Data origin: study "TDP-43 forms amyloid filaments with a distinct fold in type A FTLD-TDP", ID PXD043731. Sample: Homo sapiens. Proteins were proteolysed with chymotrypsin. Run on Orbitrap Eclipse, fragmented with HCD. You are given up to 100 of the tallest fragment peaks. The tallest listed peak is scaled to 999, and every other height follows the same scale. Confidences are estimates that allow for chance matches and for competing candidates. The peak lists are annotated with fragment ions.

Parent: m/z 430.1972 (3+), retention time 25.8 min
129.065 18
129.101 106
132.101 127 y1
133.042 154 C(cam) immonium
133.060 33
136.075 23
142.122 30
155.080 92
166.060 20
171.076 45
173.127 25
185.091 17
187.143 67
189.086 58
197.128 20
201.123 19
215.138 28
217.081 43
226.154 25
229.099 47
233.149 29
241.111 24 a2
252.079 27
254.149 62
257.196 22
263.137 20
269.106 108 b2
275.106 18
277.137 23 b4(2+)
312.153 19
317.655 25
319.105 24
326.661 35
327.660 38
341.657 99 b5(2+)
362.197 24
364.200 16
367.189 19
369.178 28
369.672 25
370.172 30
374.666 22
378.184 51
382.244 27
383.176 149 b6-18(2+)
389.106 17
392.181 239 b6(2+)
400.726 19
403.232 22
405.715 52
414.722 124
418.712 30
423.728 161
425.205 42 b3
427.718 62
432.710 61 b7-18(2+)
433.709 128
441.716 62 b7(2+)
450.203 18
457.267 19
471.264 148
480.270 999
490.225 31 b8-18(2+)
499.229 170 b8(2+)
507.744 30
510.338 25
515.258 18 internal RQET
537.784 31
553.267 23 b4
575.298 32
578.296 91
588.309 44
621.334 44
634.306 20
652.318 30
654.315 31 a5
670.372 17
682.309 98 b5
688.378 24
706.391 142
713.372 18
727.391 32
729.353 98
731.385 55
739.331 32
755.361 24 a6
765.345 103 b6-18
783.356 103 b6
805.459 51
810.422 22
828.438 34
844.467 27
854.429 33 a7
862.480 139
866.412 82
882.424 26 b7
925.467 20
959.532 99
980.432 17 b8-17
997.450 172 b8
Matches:
  MHRQETVDC[Carbamidomethyl]L: almost certain, 99%
Formula: C51H85N17O18S2
Calculated monoisotopic mass: 1287.5700 Da
Mass error: -0.2 ppm
Intensity explained: 31%
Bonds covered: 8 of 9
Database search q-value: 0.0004
Peptide ends: one end was not made by the enzyme